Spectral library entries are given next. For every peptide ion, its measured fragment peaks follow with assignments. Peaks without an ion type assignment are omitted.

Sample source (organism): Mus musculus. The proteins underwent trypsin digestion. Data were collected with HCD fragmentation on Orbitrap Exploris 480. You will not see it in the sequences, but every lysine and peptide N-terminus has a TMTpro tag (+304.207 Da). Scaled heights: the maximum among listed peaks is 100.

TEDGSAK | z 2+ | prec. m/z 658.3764
305.216 ... 46% [intact tag]
378.269 ... 12% [a1]
406.264 ... 30% [b1]
451.323 ... 69% [y1]
522.360 ... 36% [y2]
535.309 ... 32% [b2]
592.367 ... 8% [y3-NH3]
609.392 ... 19% [y3]
648.404 ... 6% [y4-H2O]
649.367 ... 8% [prec-H2O²⁺]
650.335 ... 100% [b3]
666.414 ... 96% [y4]
707.357 ... 20% [b4]
766.392 ... 11% [a5]
781.442 ... 21% [y5]
794.389 ... 36% [b5]
837.432 ... 17% [a6]
847.417 ... 10% [b6-H2O]
865.426 ... 38% [b6]
910.485 ... 21% [y6]
Confidence: 99%

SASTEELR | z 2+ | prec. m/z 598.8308
158.093 ... 26% [y1-NH3]
175.120 ... 100% [y1]
271.178 ... 12% [y2-NH3]
288.205 ... 72% [y2]
392.248 ... 8% [b1]
417.248 ... 20% [y3]
463.286 ... 9% [b2]
550.317 ... 9% [b3]
633.357 ... 10% [b4-H2O]
651.369 ... 8% [b4]
752.417 ... 10% [a5]
780.411 ... 41% [b5]
805.410 ... 7% [y7]
909.456 ... 49% [b6]
Confidence: 99%